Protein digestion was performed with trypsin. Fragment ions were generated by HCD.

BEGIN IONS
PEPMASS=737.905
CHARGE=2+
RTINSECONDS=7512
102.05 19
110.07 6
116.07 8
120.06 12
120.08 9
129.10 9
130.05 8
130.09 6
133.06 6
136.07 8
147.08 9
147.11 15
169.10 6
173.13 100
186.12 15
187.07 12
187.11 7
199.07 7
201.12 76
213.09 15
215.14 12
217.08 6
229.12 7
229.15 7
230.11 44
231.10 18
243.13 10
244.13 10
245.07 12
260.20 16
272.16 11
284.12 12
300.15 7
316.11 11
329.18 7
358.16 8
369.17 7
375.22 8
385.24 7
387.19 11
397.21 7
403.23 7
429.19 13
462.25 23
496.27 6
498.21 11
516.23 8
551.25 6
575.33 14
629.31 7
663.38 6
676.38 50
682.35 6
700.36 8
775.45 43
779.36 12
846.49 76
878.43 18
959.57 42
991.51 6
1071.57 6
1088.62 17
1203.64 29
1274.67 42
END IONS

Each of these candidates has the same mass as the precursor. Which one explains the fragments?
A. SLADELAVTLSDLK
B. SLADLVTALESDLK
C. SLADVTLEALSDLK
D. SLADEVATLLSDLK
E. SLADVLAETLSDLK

A: SLADELAVTLSDLK. b and y ions that find a matching peak: 17 for A, 10 for B, 11 for C, 13 for D and 12 for E.

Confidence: 0.99
Assignments: y1 at 147.11, y2 at 260.20, y3 at 375.22, y4 at 462.25, y5 at 575.33, y6 at 676.38, y7 at 775.45, y8 at 846.49, y9 at 959.57, y10 at 1088.62, y11 at 1203.64, y12 at 1274.67, b2 at 201.12, b3 at 272.16, b4 at 387.19, b5 at 516.23, b6 at 629.31, y1-H2O at 129.10, y1-NH3 at 130.09, y10-NH3 at 1071.57, b4-H2O at 369.17, b5-H2O at 498.21, a2 at 173.13, internal AD at 187.07, internal TL at 215.14, internal DE-CO at 217.08, internal DL at 229.12, internal EL at 243.13, internal DE at 245.07, internal LAD at 300.15, internal ADE at 316.11, internal DEL at 358.16, internal LAVT at 385.24, internal LADE at 429.19, E immonium at 102.05